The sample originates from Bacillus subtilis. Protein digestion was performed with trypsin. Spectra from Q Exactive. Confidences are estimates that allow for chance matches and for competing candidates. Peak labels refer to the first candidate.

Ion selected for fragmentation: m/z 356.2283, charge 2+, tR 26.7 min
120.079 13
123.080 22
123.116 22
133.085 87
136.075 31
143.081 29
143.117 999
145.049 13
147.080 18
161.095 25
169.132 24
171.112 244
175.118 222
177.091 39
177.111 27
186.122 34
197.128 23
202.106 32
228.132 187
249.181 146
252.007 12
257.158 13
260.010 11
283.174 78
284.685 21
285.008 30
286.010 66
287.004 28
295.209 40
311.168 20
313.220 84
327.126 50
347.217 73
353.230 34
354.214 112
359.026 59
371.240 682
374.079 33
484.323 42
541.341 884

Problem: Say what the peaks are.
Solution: 175.118: y1, 371.240: y3, 484.323: y4, 541.341: y5, 171.112: b2, 228.132: b3, 257.158: y2-NH3, 353.230: y3-H2O, 354.214: y3-NH3, 143.117: a2, 347.217: parent-H2O²⁺, 169.132: internal PV-CO, 197.128: internal PV

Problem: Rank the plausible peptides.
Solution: GLGIPVR [95%]

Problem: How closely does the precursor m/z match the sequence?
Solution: Calculated m/z 356.2292 implies an error of -2.6 ppm.

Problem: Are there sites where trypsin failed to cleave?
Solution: None present.